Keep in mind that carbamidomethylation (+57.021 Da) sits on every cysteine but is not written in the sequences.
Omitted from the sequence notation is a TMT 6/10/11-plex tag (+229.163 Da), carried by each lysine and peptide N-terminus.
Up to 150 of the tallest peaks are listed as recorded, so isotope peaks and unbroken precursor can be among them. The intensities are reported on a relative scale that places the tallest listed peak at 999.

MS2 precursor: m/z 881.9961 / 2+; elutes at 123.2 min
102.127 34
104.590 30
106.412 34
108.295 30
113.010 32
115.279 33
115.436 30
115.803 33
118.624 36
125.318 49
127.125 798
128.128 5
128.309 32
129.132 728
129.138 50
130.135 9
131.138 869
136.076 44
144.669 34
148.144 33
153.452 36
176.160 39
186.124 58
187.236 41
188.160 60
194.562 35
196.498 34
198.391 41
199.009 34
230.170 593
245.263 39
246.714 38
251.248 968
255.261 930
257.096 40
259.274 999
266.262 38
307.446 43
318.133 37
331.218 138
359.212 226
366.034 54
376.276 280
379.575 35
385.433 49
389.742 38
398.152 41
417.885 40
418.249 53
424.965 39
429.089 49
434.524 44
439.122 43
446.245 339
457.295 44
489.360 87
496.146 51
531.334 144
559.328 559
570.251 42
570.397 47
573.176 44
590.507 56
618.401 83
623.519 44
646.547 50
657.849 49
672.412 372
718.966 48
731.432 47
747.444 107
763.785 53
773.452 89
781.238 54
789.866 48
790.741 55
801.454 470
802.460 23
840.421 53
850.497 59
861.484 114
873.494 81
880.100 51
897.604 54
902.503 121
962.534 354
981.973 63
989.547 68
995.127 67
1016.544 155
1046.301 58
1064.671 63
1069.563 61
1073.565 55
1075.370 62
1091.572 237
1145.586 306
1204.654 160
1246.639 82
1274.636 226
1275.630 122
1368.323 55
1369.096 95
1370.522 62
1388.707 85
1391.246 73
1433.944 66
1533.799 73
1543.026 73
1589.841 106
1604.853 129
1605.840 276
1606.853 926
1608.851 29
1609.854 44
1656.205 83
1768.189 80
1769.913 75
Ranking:
1. ESLLETNEEIK (very high)
PTMs: only the fixed ones
Precursor error: +0.6 ppm
Backbone bonds with an ion: 10 of 10
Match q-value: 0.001
From protein: Uncharacterized protein (MGAL_10B086824, A0A8B6F9D5)
Location: 77-87
Species: Mytilus galloprovincialis
Neutral mass: 1761.978 Da
Order taken from the database: none
Fragment ions: 376.276 [y1+], 489.360 [y2+], 618.401 [y3+], 747.444 [y4+], 861.484 [y5+], 962.534 [y6+], 1091.572 [y7+], 1204.654 [y8+], 359.212 [b1+], 446.245 [b2+], 559.328 [b3+], 672.412 [b4+], 801.454 [b5+], 902.503 [b6+], 1016.544 [b7+], 1145.586 [b8+], 1274.636 [b9+], 1073.565 [y7-H2O+], 331.218 [a1+], 418.249 [a2+], 531.334 [a3+], 1246.639 [a9+], 230.170 [tag ion], 127.125 [reporter], 128.128 [reporter], 129.132 [reporter], 129.138 [reporter], 130.135 [reporter], 131.138 [reporter], 802.460 [b5+ iso1], 1275.630 [b9+ iso1]

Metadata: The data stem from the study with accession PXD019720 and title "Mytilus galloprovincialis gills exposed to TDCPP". The biological source of the sample is Mytilus galloprovincialis. Enzyme: trypsin. MS/MS acquired on LTQ Orbitrap Elite.